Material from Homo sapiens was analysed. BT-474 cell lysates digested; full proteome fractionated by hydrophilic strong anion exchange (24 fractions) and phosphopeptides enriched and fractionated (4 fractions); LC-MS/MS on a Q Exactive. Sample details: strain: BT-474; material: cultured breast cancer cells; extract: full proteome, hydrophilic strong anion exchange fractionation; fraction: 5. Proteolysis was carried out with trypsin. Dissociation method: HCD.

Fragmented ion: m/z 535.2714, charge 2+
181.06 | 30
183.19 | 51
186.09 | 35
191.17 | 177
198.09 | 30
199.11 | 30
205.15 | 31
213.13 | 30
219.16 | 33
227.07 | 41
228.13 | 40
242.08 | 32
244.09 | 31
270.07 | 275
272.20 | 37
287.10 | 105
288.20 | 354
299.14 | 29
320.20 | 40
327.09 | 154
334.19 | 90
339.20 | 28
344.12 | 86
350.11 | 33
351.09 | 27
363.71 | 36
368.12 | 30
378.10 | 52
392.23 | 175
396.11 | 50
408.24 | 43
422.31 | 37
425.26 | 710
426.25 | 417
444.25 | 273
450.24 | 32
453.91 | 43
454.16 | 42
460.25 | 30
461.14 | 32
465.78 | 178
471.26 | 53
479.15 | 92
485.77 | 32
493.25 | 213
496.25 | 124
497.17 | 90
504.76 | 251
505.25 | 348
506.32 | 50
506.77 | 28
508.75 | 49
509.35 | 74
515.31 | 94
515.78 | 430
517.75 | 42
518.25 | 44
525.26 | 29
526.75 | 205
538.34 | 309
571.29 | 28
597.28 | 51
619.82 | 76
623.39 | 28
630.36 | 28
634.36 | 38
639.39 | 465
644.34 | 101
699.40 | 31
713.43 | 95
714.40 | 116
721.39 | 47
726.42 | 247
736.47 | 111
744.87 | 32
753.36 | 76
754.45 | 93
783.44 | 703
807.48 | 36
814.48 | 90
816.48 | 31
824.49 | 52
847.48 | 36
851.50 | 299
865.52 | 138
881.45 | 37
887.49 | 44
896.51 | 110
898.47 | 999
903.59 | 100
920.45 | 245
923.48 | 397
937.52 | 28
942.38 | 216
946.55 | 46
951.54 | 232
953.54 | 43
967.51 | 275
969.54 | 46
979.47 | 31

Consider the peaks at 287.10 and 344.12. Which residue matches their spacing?
With a residue mass of 57.02, glycine (G) matches the gap of 57.02.

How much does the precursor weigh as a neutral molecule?
1068.528 Da, i.e. (m/z − 1.00728) × 2.

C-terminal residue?
R = arginine.

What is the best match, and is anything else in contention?
(+43.01)-QDGSTIHIR (prob. 99%)

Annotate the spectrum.
270.07 [b2-NH3], 287.10 [b2], 288.20 [y2], 320.20 [y5++], 327.09 [b3-NH3], 344.12 [b3], 363.71 [y6++], 392.23 [y7++], 408.24 [y3-NH3], 425.26 [y3], 526.75 [prec-NH3++], 538.34 [y4], 639.39 [y5], 726.42 [y6], 783.44 [y7], 881.45 [y8-NH3], 898.47 [y8]

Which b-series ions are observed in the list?
b2 and b3.

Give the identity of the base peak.
The signal at m/z 898.47 is annotated y8: the last 8 residues (DGSTIHIR), charge 1+.

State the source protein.
Large ribosomal subunit protein mL55 (MRPL55, Q7Z7F7), residues 59 to 67.

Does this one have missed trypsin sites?
Count: 0.